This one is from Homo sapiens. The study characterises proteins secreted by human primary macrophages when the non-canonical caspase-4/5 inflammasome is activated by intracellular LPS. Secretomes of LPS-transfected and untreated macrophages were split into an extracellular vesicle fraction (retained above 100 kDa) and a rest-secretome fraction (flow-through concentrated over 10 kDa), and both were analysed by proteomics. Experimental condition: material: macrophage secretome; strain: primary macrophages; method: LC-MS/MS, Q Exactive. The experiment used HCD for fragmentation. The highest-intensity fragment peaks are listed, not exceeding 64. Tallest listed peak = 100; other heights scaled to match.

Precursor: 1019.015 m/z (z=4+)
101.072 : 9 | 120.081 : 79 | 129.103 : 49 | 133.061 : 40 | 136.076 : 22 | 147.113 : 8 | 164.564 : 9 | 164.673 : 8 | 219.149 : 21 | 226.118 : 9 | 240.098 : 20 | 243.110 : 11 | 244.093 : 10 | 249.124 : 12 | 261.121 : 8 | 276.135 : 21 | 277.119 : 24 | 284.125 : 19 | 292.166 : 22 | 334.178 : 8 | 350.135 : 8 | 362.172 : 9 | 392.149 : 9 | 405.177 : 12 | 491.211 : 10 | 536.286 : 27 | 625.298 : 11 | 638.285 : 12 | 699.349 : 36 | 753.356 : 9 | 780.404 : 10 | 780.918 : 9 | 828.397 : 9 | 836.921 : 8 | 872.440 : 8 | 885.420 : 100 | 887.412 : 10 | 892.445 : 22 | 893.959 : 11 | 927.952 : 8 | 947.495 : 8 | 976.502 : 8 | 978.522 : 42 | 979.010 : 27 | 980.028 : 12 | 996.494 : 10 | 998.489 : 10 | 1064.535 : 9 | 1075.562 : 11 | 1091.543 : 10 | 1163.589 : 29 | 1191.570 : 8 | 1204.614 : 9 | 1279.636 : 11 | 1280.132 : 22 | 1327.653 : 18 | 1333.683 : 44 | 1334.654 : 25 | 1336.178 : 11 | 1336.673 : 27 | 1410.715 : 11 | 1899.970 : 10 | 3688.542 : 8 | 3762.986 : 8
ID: VFDEFKPLVEEPQNLIKQNC(+57.02)ELFEQLGEYKFQN
How sure: very strong, 99%
Formula: C186H278N44O57S
Calculated mass: 4071.9928 Da
From protein: Albumin (ALB, P02768)
Protein positions: 397-429
Organism: Homo sapiens
Order not shown by the fragments: V1-D3, K6-L8, P12-N14, L15-E21, F23-Q25, K30-F31
Assigned peaks:
885.42,y7
120.08,immonium F
1333.68,b11
133.06,y1
699.35,y5
536.29,y4
1336.67,b22(2+)+i
277.12,internal-EF
292.17,internal-YK
136.08,immonium Y
1280.13,b21(2+)+i
276.14,internal-FQ
219.15,a2
1327.65,b22-17(2+)
405.18,internal-FEQ
249.12,internal-EF-28
638.29,b5
1279.64,b21(2+)
1336.18,b22(2+)
243.11,y2-18
1075.56,b9
244.09,y2-17
491.21,b4
998.49,y8
226.12,internal-PQ
392.15,internal-FDE
1204.61,b10
828.40,y6
362.17,b3
101.07,immonium Q
836.92,b14(2+)
261.12,y2
334.18,a3
976.50,b8
350.14,internal-GEY